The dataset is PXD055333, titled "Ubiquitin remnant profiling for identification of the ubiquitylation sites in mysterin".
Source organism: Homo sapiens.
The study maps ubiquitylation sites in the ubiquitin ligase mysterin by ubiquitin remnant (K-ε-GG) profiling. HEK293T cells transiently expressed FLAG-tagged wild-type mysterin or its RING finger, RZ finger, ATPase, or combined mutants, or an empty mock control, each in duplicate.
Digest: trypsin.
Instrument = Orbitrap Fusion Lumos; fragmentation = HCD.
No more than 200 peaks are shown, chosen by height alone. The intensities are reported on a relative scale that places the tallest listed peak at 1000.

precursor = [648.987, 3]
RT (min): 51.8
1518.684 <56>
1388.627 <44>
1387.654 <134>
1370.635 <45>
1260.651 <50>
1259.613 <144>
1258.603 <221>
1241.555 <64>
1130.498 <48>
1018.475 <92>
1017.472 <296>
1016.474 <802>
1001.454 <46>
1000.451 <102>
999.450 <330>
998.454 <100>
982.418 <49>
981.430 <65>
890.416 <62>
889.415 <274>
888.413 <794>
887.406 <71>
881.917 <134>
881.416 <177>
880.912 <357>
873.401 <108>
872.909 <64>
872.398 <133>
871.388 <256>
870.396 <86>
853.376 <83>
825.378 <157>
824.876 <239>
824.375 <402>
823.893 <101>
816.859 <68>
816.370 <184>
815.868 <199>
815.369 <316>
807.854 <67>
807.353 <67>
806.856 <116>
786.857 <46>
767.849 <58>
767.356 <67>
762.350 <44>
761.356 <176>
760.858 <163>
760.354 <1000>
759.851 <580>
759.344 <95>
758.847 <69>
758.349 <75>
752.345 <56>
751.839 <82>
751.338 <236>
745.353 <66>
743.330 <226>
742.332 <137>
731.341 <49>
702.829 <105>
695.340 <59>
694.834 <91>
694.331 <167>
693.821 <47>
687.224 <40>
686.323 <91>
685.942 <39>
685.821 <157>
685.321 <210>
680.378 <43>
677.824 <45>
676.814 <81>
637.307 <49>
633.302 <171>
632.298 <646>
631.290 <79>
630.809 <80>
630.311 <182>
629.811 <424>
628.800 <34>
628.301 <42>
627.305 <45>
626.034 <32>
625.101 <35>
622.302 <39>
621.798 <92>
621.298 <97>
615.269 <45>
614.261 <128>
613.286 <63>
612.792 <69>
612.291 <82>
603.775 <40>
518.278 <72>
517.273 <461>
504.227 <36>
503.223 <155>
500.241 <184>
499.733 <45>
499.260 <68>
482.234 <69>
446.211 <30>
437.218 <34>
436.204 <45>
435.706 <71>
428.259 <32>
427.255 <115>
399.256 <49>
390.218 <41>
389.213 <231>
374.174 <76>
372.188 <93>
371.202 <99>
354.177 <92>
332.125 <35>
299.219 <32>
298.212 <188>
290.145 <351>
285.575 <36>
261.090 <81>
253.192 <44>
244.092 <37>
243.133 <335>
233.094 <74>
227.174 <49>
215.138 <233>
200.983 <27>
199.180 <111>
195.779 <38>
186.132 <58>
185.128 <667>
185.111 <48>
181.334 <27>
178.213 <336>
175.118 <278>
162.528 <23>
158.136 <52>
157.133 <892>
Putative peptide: ALIEMEK(+114.04)QQQDQVDR (secure, 99%)
Modified residues: a diglycine remnant of ubiquitin on K7 | Intensity explained: 81% | Backbone bonds with an ion: 13 of 14 | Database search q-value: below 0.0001 | Protein: Non-POU domain-containing octamer-binding protein (NONO, Q15233) | Position in protein: 273-287 | Taxon: Homo sapiens | Observed mass: 1943.939 Da | Residues whose order the peaks leave open: A1-L2
Fragment assignments: a2 at 157.13, a2 M+1 at 158.14, y1 at 175.12, b2 at 185.13, b2 M+1 at 186.13, int. LI-CO at 199.18, int. IE-CO at 215.14, int. LI at 227.17, int. EM-CO at 233.09, int. IE at 243.13, int. QD at 244.09, int. EM at 261.09, y2 at 290.15, b3 at 298.21, y3-H2O at 371.20, y3-NH3 at 372.19, int. IEM at 374.17, y3 at 389.21, y3 M+1 at 390.22, a4 at 399.26, b4 at 427.26, b4 M+1 at 428.26, y7-H2O^2+ at 435.71, y7-H2O^2+ M+1 at 436.20, y4-H2O at 499.26, y8-H2O^2+ at 499.73, y4-NH3 at 500.24, int. MEK(+114.04) at 503.22, int. MEK(+114.04) M+1 at 504.23, y4 at 517.27, y4 M+1 at 518.28, y9-NH3^2+ at 621.30, y9-NH3^2+ M+1 at 621.80, y9-NH3^2+ M+2 at 622.30, int. EK(+114.04)QQ at 628.30, y9^2+ at 629.81, y9^2+ M+1 at 630.31, y9^2+ M+2 at 630.81, y5 at 632.30, y5 M+1 at 633.30, y10-H2O^2+ at 685.32, y10-H2O^2+ M+1 at 685.82, y10-H2O^2+ M+2 at 686.32, y10^2+ at 694.33, y10^2+ M+1 at 694.83, y10^2+ M+2 at 695.34, y6-NH3 at 743.33, y11-NH3^2+ at 751.34, y11-NH3^2+ M+1 at 751.84, y11-NH3^2+ M+2 at 752.35, y11^2+ at 759.85, y6 at 760.35, y6 M+1 at 761.36, y12-H2O^2+ at 815.37, y12-H2O^2+ M+1 at 815.87, y12-H2O^2+ M+2 at 816.37, y12^2+ at 824.38, y12^2+ M+1 at 824.88, y12^2+ M+2 at 825.38, y7-NH3 at 871.39, y7-NH3 M+1 at 872.40, y7-NH3 M+2 at 873.40, y13^2+ at 880.91, y13^2+ M+1 at 881.42, y13^2+ M+2 at 881.92, y7 at 888.41, y7 M+1 at 889.42, y7 M+2 at 890.42, y8-H2O at 998.45, y8-NH3 at 999.45, y8-NH3 M+1 at 1000.45, y8-NH3 M+2 at 1001.45, y8 at 1016.47, y8 M+1 at 1017.47, y8 M+2 at 1018.48, y9 at 1258.60, y9 M+1 at 1259.61, y10-NH3 at 1370.64, y10 at 1387.65, y11 at 1518.68